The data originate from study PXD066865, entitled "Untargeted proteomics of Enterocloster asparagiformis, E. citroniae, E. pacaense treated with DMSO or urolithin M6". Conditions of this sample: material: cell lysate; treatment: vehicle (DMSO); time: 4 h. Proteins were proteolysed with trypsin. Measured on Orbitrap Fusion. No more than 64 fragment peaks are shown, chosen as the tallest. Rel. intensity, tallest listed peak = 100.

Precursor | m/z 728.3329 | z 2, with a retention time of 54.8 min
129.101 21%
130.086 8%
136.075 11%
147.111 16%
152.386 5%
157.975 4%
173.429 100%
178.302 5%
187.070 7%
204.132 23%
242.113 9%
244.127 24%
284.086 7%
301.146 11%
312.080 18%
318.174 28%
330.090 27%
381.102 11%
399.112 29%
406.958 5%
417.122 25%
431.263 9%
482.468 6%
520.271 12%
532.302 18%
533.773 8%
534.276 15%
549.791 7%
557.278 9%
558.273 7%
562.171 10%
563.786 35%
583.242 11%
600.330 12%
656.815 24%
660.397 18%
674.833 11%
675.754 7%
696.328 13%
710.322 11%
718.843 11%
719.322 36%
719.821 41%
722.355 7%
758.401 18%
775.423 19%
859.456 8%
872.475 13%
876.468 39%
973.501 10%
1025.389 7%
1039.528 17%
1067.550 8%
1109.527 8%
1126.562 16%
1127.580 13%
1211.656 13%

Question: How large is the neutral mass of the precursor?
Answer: Computed: 1454.651 Da. Method: (m/z − 1.00728) × 2.

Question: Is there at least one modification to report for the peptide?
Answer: Yes, specifically formylation on the N-terminus.

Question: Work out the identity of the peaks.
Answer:
y1 +K 147.111
y2 +G 204.132
y3 +N 318.174
y5 +TI 532.302
y6 +K 660.397
y7 +D 775.423
y8 +T 876.468
y9 +Y 1039.528
y9 2+ 520.271
y10 +S 1126.562
y10 2+ 563.786
y12 2+ +GE 656.815
b3 +[Formyl]-DGE 330.090
b4 +S 417.122
b9 1025.389
y1-H2O 129.101
y1-NH3 130.086
y3-NH3 301.146
y7-NH3 758.401
y10-NH3 1109.527
b3-H2O 312.080
b4-H2O 399.112
b5-H2O 562.171
precursor-H2O 2+ 719.322
precursor-NH3 2+ 719.821
internal-GE 187.070
internal-DK 244.127
immonium Y 136.075

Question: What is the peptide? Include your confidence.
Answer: [Formyl]-DGESYTDKTINGK [85%]

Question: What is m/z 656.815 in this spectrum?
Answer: The peak at m/z 656.815 is the ion y12 2+, which here means the last 12 residues (GESYTDKTINGK), charge 2+.